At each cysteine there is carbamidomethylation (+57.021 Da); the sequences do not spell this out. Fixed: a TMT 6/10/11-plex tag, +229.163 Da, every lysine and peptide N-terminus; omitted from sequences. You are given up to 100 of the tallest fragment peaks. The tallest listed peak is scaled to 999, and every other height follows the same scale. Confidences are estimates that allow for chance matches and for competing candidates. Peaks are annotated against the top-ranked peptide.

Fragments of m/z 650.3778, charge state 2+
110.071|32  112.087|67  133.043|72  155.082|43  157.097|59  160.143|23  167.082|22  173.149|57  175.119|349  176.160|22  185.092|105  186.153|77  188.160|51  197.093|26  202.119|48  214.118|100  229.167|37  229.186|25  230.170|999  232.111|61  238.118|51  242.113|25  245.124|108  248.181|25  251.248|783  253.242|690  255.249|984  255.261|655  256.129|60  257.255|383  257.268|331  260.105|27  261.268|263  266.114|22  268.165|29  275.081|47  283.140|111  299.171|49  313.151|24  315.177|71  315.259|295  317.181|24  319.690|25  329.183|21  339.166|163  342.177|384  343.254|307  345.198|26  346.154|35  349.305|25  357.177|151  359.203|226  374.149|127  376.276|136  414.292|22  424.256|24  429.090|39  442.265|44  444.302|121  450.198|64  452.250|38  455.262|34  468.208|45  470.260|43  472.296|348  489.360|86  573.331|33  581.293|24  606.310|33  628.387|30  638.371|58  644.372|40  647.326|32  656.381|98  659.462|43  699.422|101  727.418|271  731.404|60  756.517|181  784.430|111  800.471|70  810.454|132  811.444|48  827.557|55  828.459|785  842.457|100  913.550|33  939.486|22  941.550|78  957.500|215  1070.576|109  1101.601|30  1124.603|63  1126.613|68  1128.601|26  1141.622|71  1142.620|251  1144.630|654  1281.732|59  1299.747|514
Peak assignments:
| m/z | ion |
|---|---|
| 175.119 | y1 |
| 359.203 | y3 |
| 573.331 | y5 |
| 644.372 | y6 |
| 731.404 | y7 |
| 957.500 | y9 |
| 343.254 | b1 |
| 472.296 | b2 |
| 656.381 | b4 |
| 727.418 | b5 |
| 828.459 | b6 |
| 941.550 | b7 |
| 245.124 | y2-17 |
| 342.177 | y3-17 |
| 455.262 | y4-17 |
| 939.486 | y9-18 |
| 638.371 | b4-18 |
| 810.454 | b6-18 |
| 315.259 | a1 |
| 444.302 | a2 |
| 628.387 | a4 |
| 699.422 | a5 |
| 800.471 | a6 |
| 913.550 | a7 |
| 1299.747 | p |
| 238.118 | internal PSA-18 |
| 256.129 | internal PSA |
| 357.177 | internal PSAT |
| 470.260 | internal PSATL |
| 112.087 | imm R-17 |
| 230.170 | tag ion |
Match: LEPSATLPSR
P(correct): 99%
Chemical formula: C54[13C]4H99N14[15N]O18
Backbone bonds with an ion: 8 of 9
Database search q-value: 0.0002

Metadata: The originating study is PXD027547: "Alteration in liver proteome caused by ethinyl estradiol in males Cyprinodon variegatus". The origin of the sample is Cyprinodon variegatus. Experimental condition: run type: fraction series; material: liver; sex: male; TMT mix: 5 ethinyl estradiol 100 ng/L pools and 5 solvent control (DMSO) pools; time: 7 days exposure. Digest: trypsin. Note that the instrument was LTQ Orbitrap Elite.